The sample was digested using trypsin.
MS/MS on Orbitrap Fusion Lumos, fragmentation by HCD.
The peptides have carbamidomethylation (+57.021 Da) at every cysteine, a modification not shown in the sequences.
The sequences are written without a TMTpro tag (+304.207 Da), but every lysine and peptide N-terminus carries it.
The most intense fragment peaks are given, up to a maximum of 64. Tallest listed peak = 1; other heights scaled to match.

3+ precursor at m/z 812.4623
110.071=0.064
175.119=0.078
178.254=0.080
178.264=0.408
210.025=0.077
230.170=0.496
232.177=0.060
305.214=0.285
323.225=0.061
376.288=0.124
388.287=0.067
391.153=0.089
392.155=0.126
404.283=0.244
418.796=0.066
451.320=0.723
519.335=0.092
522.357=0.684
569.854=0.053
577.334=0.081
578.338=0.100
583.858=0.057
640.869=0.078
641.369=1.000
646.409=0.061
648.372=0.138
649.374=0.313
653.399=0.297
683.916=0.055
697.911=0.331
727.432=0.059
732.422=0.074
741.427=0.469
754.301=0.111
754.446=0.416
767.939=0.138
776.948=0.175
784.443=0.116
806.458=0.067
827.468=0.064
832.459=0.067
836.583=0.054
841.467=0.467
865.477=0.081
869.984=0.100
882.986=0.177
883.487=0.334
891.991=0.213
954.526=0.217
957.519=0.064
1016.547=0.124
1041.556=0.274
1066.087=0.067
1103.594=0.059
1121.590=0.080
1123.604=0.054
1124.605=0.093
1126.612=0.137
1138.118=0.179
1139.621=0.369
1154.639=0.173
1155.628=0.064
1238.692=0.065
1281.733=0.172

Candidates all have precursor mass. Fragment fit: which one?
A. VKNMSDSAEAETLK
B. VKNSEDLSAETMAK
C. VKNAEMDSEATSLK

Answer: B, VKNSEDLSAETMAK. The number of matched b and y ions is 5 for A, 22 for B and 8 for C.

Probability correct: 99%
Peak identities:
m/z 305.214: intact tag
m/z 376.288: a1
m/z 404.283: b1
m/z 418.796: b2 2+
m/z 451.320: y1
m/z 519.335: b4 2+
m/z 522.357: y2
m/z 583.858: b5 2+
m/z 641.369: b6 2+
m/z 653.399: y3
m/z 697.911: b7 2+
m/z 732.422: b8-H2O 2+
m/z 741.427: b8 2+
m/z 754.446: y4
m/z 767.939: b9-H2O 2+
m/z 776.948: b9 2+
m/z 806.458: parent-H2O 3+
m/z 832.459: b10-H2O 2+
m/z 836.583: b2
m/z 841.467: b10 2+
m/z 865.477: y5-H2O
m/z 882.986: b11-H2O 2+
m/z 883.487: y5
m/z 891.991: b11 2+
m/z 954.526: y6
m/z 957.519: b12 2+
m/z 1016.547: y13 2+
m/z 1041.556: y7
m/z 1154.639: y8
m/z 1281.733: b6